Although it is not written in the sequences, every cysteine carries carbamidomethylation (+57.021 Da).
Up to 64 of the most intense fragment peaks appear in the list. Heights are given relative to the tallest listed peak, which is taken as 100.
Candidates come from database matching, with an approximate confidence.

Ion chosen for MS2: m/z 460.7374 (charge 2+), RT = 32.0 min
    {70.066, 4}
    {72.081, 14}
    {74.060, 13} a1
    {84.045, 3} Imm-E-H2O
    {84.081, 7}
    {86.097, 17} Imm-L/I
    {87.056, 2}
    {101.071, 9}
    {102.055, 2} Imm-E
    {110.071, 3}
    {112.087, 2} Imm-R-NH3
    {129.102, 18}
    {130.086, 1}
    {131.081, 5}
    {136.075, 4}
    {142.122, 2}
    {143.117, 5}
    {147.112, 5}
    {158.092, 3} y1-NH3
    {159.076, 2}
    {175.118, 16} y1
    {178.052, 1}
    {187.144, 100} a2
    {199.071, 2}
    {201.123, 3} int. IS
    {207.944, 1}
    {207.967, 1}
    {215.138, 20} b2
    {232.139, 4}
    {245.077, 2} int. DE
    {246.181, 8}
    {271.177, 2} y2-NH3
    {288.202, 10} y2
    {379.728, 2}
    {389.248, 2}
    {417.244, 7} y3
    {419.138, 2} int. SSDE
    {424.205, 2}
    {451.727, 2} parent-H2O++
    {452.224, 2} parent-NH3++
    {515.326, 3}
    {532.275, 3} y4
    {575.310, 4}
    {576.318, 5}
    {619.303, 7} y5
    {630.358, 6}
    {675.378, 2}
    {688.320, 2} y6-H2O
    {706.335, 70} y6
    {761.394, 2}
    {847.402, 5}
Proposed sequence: TISSDEIR, 0.99
Mods: none | Chemical formula: C37H65N11O16 | Precursor mass error: -0.9 ppm | Cleavages seen: 6 of 7 | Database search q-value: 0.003 | Species: Amycolatopsis mediterranei | Stretches of unproven order: T1-I2

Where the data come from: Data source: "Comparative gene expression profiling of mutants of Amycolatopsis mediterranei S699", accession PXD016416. organism=Amycolatopsis mediterranei S699. Sample details: material: cells. The digest was prepared with trypsin. The measurements were made on Q Exactive.